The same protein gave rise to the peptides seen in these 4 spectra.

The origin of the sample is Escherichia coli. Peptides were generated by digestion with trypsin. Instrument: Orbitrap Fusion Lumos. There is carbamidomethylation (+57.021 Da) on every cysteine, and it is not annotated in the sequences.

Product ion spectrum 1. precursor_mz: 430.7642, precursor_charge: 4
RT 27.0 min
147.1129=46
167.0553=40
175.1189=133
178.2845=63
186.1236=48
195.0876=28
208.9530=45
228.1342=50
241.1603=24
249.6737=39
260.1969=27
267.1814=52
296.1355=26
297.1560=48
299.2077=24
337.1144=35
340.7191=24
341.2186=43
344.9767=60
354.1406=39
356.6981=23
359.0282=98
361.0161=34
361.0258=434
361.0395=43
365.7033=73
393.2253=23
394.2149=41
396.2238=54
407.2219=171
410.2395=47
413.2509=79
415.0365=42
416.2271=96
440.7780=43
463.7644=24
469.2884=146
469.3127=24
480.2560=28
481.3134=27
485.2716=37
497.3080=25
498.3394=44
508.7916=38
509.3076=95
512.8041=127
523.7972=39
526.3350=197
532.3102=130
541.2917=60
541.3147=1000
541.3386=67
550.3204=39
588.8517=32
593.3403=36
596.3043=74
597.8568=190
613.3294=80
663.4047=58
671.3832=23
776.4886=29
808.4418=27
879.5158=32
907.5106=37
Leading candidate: GKVQLLGSGSILRHVR (secure, 99%)
Peak annotations:
| m/z | ion |
|---|---|
| 175.12 | y1 |
| 186.12 | b2 |
| 228.13 | int VQ |
| 267.18 | b3-H2O |
| 340.72 | y5 2+ |
| 341.22 | int VQL |
| 396.22 | b4-NH3 |
| 413.25 | b4 |
| 440.78 | y7 2+ |
| 469.29 | y8 2+ |
| 469.31 | int KVQL |
| 498.34 | a5 |
| 509.31 | b5-NH3 |
| 512.80 | y9 2+ |
| 526.34 | b5 |
| 532.31 | y10-H2O 2+ |
| 541.31 | y10 2+ |
| 550.32 | y4-NH3 |
| 588.85 | y11-H2O 2+ |
| 597.86 | y11 2+ |
| 663.40 | y5-NH3 |
| 776.49 | y6-NH3 |

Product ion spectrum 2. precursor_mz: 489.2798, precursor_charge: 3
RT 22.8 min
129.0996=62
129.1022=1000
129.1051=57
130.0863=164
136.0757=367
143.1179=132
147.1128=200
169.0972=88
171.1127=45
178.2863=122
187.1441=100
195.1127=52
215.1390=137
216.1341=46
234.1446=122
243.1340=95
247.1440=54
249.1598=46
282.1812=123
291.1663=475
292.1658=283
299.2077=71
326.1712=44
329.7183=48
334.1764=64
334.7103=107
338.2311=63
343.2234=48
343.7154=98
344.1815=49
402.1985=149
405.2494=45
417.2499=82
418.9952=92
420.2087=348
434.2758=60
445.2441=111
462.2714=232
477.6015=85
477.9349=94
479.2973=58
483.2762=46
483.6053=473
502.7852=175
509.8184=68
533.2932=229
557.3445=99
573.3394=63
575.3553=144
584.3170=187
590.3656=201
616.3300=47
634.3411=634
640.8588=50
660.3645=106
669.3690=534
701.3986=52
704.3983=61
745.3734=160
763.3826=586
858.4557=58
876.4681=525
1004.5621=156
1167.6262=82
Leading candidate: KGIYKLETIEGSK (secure, 99%)
Peak annotations:
| m/z | ion |
|---|---|
| 129.10 | y1-H2O |
| 130.09 | y1-NH3 |
| 136.08 | imm(Y) |
| 143.12 | int GI-CO |
| 147.11 | y1 |
| 169.10 | b2-NH3 |
| 171.11 | int GI |
| 187.14 | int TI-CO |
| 215.14 | int TI |
| 216.13 | y2-H2O |
| 234.14 | y2 |
| 243.13 | int LE |
| 282.18 | b3-NH3 |
| 291.17 | y3 |
| 292.17 | int YK |
| 299.21 | b3 |
| 326.17 | int LET-H2O |
| 334.18 | int GIY |
| 343.22 | b6-H2O 2+ |
| 343.72 | b6-NH3 2+ |
| 344.18 | int LET |
| 402.20 | y4-H2O |
| 405.25 | int IYK |
| 420.21 | y4 |
| 434.28 | a4 |
| 445.24 | b4-NH3 |
| 462.27 | b4 |
| 483.28 | precursor-H2O 3+ |
| 483.61 | precursor-NH3 3+ |
| 502.79 | y9 2+ |
| 533.29 | y5 |
| 573.34 | b5-NH3 |
| 584.32 | y10 2+ |
| 590.37 | b5 |
| 616.33 | y6-H2O |
| 634.34 | y6 |
| 640.86 | y11 2+ |
| 660.36 | b12 2+ |
| 669.37 | y12 2+ |
| 745.37 | y7-H2O |
| 763.38 | y7 |
| 858.46 | y8-H2O |
| 876.47 | y8 |
| 1004.56 | y9 |
| 1167.63 | y10 |

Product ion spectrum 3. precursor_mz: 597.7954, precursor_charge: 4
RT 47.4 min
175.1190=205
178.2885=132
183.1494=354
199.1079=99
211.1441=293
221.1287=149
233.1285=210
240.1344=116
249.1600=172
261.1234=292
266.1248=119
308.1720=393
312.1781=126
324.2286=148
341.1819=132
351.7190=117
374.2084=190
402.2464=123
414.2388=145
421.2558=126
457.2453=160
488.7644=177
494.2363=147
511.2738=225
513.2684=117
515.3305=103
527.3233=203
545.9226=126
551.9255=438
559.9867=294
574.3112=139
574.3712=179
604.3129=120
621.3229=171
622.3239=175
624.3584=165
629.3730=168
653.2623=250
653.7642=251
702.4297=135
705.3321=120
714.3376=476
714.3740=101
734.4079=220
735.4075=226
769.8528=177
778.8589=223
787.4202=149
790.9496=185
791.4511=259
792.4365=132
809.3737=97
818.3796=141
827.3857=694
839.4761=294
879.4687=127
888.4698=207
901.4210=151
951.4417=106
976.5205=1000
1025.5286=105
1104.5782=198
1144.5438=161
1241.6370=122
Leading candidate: LPYITFPEGSEEHTYLHAQR (secure, 99%)
Peak annotations:
| m/z | ion |
|---|---|
| 175.12 | y1 |
| 183.15 | a2 |
| 211.14 | b2 |
| 374.21 | b3 |
| 511.27 | y4 |
| 513.27 | y8 2+ |
| 551.93 | y14 3+ |
| 622.32 | int PYITF |
| 624.36 | y5 |
| 705.33 | y12-H2O 2+ |
| 714.34 | y12 2+ |
| 735.41 | b6 |
| 769.85 | y13-H2O 2+ |
| 778.86 | y13 2+ |
| 787.42 | y6 |
| 818.38 | y14-H2O 2+ |
| 827.39 | y14 2+ |
| 888.47 | y7 |
| 951.44 | y16 2+ |
| 1025.53 | y8 |

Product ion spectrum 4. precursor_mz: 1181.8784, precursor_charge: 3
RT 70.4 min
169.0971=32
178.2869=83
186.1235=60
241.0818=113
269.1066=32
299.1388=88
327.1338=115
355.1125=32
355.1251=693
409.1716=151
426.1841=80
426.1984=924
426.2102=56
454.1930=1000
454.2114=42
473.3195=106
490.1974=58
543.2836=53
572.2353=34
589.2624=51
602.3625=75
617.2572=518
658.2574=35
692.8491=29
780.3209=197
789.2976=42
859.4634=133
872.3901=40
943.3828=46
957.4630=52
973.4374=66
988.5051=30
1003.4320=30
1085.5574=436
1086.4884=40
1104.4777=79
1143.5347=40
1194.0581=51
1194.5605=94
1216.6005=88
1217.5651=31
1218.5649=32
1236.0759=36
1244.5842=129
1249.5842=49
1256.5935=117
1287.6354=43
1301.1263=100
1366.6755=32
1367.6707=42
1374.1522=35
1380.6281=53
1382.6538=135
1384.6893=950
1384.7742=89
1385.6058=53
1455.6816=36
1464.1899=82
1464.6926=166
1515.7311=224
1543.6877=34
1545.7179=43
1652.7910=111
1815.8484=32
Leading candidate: (-17.03)-QENVYYYITTLNENYHMPAMPEGAEEGIRK (secure, 99%)
Peak annotations:
| m/z | ion |
|---|---|
| 169.10 | int PA |
| 241.08 | b2 |
| 269.11 | int HM |
| 327.13 | a3 |
| 355.13 | b3 |
| 426.20 | a4 |
| 454.19 | b4 |
| 473.32 | y4 |
| 490.20 | int YYY |
| 543.28 | y10 2+ |
| 589.26 | a5 |
| 602.36 | y5 |
| 617.26 | b5 |
| 692.85 | y13 2+ |
| 780.32 | b6 |
| 859.46 | y8 |
| 943.38 | b7 |
| 988.51 | y9 |
| 1085.56 | y10 |
| 1143.53 | y20 2+ |
| 1194.06 | y21 2+ |
| 1194.56 | y21 2+ 13C |
| 1216.60 | y11 |
| 1236.08 | y22-NH3 2+ |
| 1244.58 | y22 2+ |
| 1287.64 | y12 |
| 1301.13 | y23 2+ |
| 1366.68 | y13-H2O |
| 1367.67 | y13-NH3 |
| 1374.15 | y24-NH3 2+ |
| 1382.65 | y24 2+ |
| 1384.69 | y13 |
| 1455.68 | y25-NH3 2+ |
| 1464.19 | y25 2+ |
| 1464.69 | y25 2+ 13C |
| 1515.73 | y14 |
| 1545.72 | y26 2+ |
| 1652.79 | y15 |
| 1815.85 | y16 |

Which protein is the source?
Pyruvate dehydrogenase E1 component (aceE, P0AFG9).

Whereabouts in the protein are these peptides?
LPYITFPEGSEEHTYLHAQR (437-456), QENVYYYITTLNENYHMPAMPEGAEEGIRK (683-712), KGIYKLETIEGSK (712-724), GKVQLLGSGSILRHVR (725-740).

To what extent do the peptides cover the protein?
That is 78 of 887 residues, so 9%.